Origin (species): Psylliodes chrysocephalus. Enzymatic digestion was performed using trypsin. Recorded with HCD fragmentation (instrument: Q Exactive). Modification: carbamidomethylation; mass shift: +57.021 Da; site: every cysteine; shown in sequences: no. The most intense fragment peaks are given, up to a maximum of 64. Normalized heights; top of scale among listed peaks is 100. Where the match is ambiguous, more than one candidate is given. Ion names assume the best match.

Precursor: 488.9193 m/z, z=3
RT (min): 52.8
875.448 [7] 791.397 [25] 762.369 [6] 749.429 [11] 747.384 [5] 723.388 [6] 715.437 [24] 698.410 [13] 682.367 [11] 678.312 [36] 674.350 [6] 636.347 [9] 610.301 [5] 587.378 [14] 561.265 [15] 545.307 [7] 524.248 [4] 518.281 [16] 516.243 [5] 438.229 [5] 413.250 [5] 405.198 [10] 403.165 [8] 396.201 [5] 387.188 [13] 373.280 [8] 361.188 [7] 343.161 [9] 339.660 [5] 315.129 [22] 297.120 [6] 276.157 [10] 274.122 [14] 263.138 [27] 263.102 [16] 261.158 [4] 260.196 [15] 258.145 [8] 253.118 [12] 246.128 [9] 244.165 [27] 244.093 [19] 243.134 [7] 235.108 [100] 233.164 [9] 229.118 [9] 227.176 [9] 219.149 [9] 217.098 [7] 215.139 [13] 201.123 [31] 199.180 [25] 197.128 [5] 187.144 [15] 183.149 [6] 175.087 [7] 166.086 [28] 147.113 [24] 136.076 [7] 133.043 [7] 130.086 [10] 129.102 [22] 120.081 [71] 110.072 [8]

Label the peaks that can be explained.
[(120.081, "imm(F)"), (129.102, "y1-18"), (130.086, "y1-17"), (133.043, "imm(C(cam))"), (147.113, "y1"), (219.149, "a2"), (258.145, "y2-18"), (276.157, "y2"), (297.120, "int NEA-18"), (315.129, "int NEA"), (339.660, "y5^2+"), (343.161, "int VNE"), (361.188, "b3"), (387.188, "y3-18"), (396.201, "y6^2+"), (403.165, "int CLE"), (405.198, "y3"), (518.281, "y4"), (561.265, "b5"), (674.350, "b6"), (678.312, "y5"), (791.397, "y6")]

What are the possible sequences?
FVNEAILCLEEK
Confidence: 99%

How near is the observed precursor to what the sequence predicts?
Using the theoretical m/z of 488.9183, one obtains an error of +2.1 ppm.

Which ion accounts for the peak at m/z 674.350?
The annotation at m/z 674.350 is b6, which stands for the first 6 residues (FVNEAI), charge 1+.

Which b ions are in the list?
b3, b5 and b6.